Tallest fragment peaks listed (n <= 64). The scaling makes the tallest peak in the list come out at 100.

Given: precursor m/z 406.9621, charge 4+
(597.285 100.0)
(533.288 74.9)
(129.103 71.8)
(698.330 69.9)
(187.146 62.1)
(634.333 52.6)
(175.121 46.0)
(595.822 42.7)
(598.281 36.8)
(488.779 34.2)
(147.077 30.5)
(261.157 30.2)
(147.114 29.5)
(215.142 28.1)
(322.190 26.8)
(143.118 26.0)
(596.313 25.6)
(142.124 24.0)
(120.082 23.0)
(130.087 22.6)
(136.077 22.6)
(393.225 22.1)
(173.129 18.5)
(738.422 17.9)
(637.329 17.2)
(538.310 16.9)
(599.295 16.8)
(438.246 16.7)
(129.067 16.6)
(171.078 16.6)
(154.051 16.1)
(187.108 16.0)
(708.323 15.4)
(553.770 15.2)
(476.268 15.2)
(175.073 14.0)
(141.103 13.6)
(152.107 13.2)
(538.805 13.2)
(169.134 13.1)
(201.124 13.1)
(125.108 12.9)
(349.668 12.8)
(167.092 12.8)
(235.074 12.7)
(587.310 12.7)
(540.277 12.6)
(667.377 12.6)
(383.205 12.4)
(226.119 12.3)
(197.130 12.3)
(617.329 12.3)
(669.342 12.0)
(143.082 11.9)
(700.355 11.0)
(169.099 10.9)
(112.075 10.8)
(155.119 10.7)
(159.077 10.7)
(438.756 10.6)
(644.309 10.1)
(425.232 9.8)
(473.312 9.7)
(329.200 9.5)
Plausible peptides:
1. LSSM(+15.99)DVTHAH(+57.02)LVNK - 80%
2. LSSM(+15.99)DVTH(+57.02)AHLVNK - 10%
From protein: Glycine N-acyltransferase (GLYAT, Q6IB77) | Precursor neutral mass: 1623.819 Da
What each peak is under the best match: 129.103 -> y1-H2O, 130.087 -> y1-NH3, 147.114 -> y1, 173.129 -> a2, 201.124 -> b2, 261.157 -> y2, 438.246 -> y7++, 473.312 -> y4, 488.779 -> y8++, 538.310 -> y9++, 587.310 -> y10-NH3++, 595.822 -> y10++, 667.377 -> y5, 669.342 -> y11++, 738.422 -> y6

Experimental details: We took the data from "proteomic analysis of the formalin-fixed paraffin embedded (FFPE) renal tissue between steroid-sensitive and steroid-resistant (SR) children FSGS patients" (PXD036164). The sample was sourced from Homo sapiens. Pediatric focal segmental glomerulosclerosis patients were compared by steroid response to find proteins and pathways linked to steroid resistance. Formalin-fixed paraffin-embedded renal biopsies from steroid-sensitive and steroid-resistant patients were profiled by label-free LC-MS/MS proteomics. Sample details: material: kidney biopsy, formalin-fixed paraffin-embedded; clinical group: focal segmental glomerulosclerosis (children). Protease for the digest: trypsin. Fragmentation by HCD; spectra measured on Q Exactive HF.